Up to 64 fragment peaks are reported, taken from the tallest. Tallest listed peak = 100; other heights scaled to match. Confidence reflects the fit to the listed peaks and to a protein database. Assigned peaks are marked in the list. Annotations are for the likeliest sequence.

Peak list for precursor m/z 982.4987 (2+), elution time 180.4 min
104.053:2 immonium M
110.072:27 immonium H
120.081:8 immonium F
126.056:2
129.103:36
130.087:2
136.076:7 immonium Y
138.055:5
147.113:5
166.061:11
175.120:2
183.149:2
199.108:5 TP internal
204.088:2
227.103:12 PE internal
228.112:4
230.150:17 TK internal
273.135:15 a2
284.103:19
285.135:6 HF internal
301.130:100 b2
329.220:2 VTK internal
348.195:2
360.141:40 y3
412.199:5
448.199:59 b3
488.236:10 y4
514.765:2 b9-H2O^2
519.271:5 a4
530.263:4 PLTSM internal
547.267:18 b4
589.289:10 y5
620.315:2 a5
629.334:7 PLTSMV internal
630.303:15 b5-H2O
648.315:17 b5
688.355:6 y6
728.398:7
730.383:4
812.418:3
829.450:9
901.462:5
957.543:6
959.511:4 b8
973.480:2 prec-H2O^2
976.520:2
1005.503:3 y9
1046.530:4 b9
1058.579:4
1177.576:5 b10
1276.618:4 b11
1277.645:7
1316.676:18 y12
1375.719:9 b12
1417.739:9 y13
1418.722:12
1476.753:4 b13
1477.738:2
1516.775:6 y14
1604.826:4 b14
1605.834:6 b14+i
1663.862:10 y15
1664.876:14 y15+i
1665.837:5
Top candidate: YHFVTPLTSMVVTKPED [99%]
Chemical formula: C90H138N20O27S; Calculated monoisotopic mass: 1962.9761 Da; Mass error: +3.4 ppm; Explained intensity: 76%; Bond coverage: 11 of 16; Protein match: Inter-alpha-trypsin inhibitor heavy chain H3 (ITIH3, Q06033); Location: 592-608; Taxon: Homo sapiens; Observed mass: 1962.983 Da

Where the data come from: Sampled organism(s): Homo sapiens. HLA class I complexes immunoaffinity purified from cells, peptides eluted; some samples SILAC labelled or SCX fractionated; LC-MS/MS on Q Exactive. The sample: material: cells; extract: HLA class I bound peptides (immunoprecipitation); fraction: SCX fraction 3. The fragmentation method was HCD.